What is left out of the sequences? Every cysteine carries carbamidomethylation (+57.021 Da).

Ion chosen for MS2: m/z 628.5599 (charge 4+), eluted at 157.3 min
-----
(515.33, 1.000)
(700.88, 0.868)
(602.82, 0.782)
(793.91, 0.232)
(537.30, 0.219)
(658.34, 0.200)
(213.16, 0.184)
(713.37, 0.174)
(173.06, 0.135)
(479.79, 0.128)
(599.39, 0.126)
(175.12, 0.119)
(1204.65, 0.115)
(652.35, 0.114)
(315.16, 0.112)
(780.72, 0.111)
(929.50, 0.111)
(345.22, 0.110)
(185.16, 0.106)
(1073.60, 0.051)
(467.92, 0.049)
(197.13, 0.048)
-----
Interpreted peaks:
175.12: y1 +R
345.22: y3 +AV
515.33: y5 +GI
479.79: y9(2+)
1073.60: y10 +D
537.30: y10(2+)
1204.65: y11 +M
602.82: y11(2+)
652.35: y12(2+) +V
700.88: y13(2+) +P
793.91: y15(2+) +GE
713.37: y19(3+)
173.06: b2 +DG
197.13: int. PV
315.16: int. KGE
Suggested sequence: DGSNFEFKGEPVMDSDKIGIAVR
Probability correct: 0.99
Modifications: none; Chemical formula: C109H171N29O37S; Precursor mass error: -0.3 ppm; Bonds covered: 11 of 22; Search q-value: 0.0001; Protein's organism: Pseudomonas putida; Order not fixed by the main ion series: D1-G2, S3-N4, F5-K8, G9-E10, S15-I18, G19-I20, A21-V22

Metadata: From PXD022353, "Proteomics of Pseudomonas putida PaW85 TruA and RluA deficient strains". Taxonomy: Pseudomonas putida KT2440. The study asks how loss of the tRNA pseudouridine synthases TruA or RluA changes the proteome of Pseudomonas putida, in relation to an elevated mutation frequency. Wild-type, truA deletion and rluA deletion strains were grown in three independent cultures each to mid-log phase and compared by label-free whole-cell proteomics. Conditions of this sample: strain: PaW85 (KT2440 isogenic); material: whole cells; genotype: truA deletion; medium: M9 glucose + casamino acids; time: mid-log phase. The peptides result from digestion with trypsin. Instrument: LTQ Orbitrap XL.